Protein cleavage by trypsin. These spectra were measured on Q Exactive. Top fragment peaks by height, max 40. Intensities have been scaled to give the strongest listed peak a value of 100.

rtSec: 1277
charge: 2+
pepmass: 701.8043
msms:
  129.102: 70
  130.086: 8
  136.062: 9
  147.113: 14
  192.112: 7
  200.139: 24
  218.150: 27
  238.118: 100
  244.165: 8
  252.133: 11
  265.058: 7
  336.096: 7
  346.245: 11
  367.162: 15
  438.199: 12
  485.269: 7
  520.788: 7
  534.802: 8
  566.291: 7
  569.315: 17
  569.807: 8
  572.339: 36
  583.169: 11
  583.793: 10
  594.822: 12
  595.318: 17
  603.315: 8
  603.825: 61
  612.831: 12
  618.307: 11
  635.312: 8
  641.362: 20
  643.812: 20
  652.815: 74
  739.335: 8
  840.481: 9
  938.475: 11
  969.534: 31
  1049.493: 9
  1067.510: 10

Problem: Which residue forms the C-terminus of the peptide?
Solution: K = lysine.

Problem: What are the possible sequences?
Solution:
1. S[+79.9663]PAEAKS[+79.9663]PEKAK: 0.99

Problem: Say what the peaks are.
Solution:
- y1-H2O, 129.10
- y1-NH3, 130.09
- y1, 147.11
- y2-H2O, 200.14
- y2, 218.15
- b3-H3PO4, 238.12
- b2, 265.06
- b3, 336.10
- y3, 346.25
- b4-H3PO4, 367.16
- b5-H3PO4, 438.20
- y9-H3PO4(2+), 485.27
- y10-H3PO4(2+), 520.79
- b6-H3PO4, 566.29
- y11-H3PO4(2+), 569.32
- y5, 572.34
- y11(2+), 618.31
- y6-H3PO4, 641.36
- precursor-H3PO4(2+), 652.82
- y6, 739.34
- y8, 938.48
- y9-H3PO4, 969.53
- y9-H2O, 1049.49
- y9, 1067.51

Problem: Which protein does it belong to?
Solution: Neurofilament heavy polypeptide (NEFH, A0A5F7ZGF5, Macaca mulatta), residues 594 to 605; it is shared, with other genes numbering 1.

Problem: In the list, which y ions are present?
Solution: y1, y2, y3, y5, y6, y8, y9 and y11.